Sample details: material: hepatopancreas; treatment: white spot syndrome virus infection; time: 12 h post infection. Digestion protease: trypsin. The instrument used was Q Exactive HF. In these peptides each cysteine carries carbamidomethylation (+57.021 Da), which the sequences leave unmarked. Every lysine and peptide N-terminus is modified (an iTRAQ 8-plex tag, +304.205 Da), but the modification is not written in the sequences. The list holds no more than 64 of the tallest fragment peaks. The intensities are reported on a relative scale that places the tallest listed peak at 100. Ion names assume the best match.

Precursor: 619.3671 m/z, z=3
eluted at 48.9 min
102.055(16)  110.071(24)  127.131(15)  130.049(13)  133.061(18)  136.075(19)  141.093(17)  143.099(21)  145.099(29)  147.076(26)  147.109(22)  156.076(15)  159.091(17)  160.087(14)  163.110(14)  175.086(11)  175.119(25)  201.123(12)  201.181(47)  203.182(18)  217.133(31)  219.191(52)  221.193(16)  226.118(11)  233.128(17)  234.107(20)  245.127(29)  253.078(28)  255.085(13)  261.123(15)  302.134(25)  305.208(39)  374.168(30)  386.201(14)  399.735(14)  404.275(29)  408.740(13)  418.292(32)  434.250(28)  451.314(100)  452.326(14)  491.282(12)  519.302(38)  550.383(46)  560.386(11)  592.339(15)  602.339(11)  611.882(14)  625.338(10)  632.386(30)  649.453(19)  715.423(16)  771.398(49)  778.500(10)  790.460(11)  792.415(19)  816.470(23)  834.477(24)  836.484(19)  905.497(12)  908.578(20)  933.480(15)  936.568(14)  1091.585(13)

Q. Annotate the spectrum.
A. 451.314 y1, 550.383 y2, 649.453 y3, 778.500 y4, 404.275 b1, 519.302 b2, 632.386 b3, 834.477 b5, 715.423 b4-H2O, 816.470 b5-H2O, 374.168 PFE internal, 102.055 imm E, 305.208 whole tag

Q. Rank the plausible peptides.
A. VDLTTPFEVVK
Posterior probability: 0.99
Could also be: nothing close

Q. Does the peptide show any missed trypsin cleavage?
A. No site was missed.

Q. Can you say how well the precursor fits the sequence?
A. Since the calculated m/z is 619.3712, the error works out to -6.5 ppm.

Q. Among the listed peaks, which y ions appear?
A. y1, y2, y3 and y4.

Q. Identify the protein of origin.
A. Beta-1,3-glucan-binding protein (P81182), residues 1002 to 1012 (other genes whose proteins hold it: 2).